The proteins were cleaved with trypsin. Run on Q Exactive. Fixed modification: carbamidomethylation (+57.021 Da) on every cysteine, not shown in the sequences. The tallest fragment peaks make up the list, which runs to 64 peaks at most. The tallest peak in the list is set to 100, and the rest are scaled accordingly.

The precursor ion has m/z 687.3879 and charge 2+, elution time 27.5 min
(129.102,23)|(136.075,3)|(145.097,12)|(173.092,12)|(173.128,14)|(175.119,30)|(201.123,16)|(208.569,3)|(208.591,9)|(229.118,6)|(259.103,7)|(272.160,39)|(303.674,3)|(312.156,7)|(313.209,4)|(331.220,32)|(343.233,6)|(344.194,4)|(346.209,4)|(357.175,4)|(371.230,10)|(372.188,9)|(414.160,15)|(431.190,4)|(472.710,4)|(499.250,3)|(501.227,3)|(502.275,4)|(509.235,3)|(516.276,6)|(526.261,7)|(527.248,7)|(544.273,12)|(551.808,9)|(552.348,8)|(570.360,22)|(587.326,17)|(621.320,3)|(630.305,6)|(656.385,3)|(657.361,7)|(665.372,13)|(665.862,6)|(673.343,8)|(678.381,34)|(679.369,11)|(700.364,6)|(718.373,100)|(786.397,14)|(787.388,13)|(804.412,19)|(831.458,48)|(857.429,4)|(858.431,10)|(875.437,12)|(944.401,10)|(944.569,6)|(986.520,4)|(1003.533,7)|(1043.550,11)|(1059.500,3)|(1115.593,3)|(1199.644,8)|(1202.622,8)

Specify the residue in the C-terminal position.
Arginine, written R.

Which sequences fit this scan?
TVAVKAPGFGDRR (99%)

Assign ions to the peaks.
a2 173.128, y1 175.119, b2 201.123, b3 272.160, y2-H2O 313.209, y2 331.220, a4 343.233, b4 371.230, y9(2+) 502.275, y10(2+) 551.808, b6-H2O 552.348, b6 570.360, y11(2+) 587.326, precursor-H2O(2+) 678.381, y7-H2O 786.397, y7-NH3 787.388, y7 804.412, y8-H2O 857.429, y8 875.437, y9-NH3 986.520, y9 1003.533, b11 1043.550, b12 1199.644

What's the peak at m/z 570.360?
It is b6 at m/z 570.360: the first 6 residues (TVAVKA), charge 1+.

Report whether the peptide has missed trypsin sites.
2, on the C-terminal side of K5 and R12.

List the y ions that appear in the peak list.
y1, y2, y7, y8, y9, y10 and y11.